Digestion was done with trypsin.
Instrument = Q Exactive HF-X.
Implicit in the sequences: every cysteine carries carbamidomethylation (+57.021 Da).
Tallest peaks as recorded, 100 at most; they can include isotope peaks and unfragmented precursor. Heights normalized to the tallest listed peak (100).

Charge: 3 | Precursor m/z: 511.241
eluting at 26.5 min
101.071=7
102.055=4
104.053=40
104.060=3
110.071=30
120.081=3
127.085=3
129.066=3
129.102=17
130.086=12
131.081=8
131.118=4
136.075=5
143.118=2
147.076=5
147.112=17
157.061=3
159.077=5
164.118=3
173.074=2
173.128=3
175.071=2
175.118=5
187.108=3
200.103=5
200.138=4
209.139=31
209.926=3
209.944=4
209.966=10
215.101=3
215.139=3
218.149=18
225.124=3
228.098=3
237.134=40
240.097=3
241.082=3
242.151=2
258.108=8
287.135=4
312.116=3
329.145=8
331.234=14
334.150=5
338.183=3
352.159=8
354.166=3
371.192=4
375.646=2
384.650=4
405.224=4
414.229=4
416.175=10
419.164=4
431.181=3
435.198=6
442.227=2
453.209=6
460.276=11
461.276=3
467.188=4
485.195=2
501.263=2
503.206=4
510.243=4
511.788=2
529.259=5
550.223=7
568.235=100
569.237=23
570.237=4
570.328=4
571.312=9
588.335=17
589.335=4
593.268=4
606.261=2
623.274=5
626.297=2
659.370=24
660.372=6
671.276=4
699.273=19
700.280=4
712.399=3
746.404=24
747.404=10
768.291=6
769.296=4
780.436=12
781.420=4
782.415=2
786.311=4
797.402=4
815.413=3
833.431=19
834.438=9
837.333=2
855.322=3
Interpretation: HVDTDMSSAQEIAK (0.99)
Modifications: none
Formula: C62H102N18O25S
Bond coverage: 12 of 13
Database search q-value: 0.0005
Residues the ladder does not order: H1-V2
Marked peaks: y1 147.112, y2 218.149, y3 331.234, y4 460.276, y5 588.335, y6 659.370, y7 746.404, y8 833.431, b2 237.134, b3 352.159, b4 453.209, b5 568.235, b6 699.273, b7 786.311, y1-18 129.102, y1-17 130.086, y2-18 200.138, y5-18 570.328, y5-17 571.312, b3-18 334.150, b4-18 435.198, b5-18 550.223, b7-18 768.291, b7-18(2+) 384.650, b8-18 855.322, a2 209.139, a6 671.276, int. SA-28 131.081, int. SS-28 147.076, int. SS-18 157.061, int. SA 159.077, int. SS 175.071, int. VD-28 187.108, int. AQ 200.103, int. VD 215.101, int. QE-18 240.097, int. QE 258.108, int. SAQ 287.135, int. AQE 329.145, int. QEI 371.192, int. SAQE 416.175, int. AQEI 442.227, imm Q 101.071, imm E 102.055, imm M 104.053, imm H 110.071, y4 isotope 461.276, b5 isotope 569.237, b5 2nd isotope 570.237, y5 isotope 589.335, y6 isotope 660.372, b6 isotope 700.280, y7 isotope 747.404, b7-18 isotope 769.296, y8 isotope 834.438